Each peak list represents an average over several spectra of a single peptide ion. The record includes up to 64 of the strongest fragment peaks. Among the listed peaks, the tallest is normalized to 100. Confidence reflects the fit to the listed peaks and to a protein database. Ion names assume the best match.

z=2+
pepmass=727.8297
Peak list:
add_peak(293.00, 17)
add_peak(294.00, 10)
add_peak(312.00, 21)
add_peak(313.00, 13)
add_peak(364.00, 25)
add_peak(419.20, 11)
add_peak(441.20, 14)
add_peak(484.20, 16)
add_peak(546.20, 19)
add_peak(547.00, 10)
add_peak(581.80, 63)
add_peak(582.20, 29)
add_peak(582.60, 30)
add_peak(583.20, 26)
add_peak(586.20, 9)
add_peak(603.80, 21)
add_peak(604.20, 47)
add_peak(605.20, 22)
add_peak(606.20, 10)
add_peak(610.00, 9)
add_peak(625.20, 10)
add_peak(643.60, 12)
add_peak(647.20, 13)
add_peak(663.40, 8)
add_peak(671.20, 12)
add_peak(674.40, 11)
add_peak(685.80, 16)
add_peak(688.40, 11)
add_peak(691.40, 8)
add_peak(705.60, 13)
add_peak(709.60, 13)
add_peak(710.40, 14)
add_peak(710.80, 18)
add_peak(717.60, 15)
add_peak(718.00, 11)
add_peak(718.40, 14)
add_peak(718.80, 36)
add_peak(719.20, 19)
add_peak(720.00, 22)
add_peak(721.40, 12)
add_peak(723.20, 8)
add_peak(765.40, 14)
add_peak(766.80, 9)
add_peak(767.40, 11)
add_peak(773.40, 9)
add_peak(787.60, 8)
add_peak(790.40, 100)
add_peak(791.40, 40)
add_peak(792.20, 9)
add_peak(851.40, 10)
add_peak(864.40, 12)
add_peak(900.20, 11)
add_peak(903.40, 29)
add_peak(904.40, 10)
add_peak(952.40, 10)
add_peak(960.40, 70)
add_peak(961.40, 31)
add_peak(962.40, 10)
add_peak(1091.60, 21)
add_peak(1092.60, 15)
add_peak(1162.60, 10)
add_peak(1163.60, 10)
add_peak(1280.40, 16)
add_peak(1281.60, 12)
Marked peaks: 312.00 [y2 +HR] | 441.20 [y3 +E] | 604.20 [y4 +Y] | 790.40 [y5 +W] | 903.40 [y6 +I] | 960.40 [y7 +G] | 1091.60 [y8 +M] | 546.20 [y8 2+] | 1162.60 [y9 +A] | 581.80 [y9 2+] | 293.00 [b2 +YE] | 364.00 [b3 +A] | 851.40 [b7] | 1280.40 [b10 +YEH] | 586.20 [y4-H2O] | 647.20 [b6-H2O] | 718.80 [parent-H2O 2+] | 605.20 [y4 M+1] | 791.40 [y5 M+1] | 904.40 [y6 M+1] | 961.40 [y7 M+1] | 1092.60 [y8 M+1] | 1163.60 [y9 M+1] | 1281.60 [b10 M+1]
Peptide: YEAMGIWYEHR (99%)
Modifications: none | Chemical formula: C67H91N17O18S | Matched intensity: 55% | Cleavages seen: 9 of 10

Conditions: Biological source: Danio rerio. Fragmentation = CID. Fragments were measured at unit resolution, so match them within 0.5 m/z.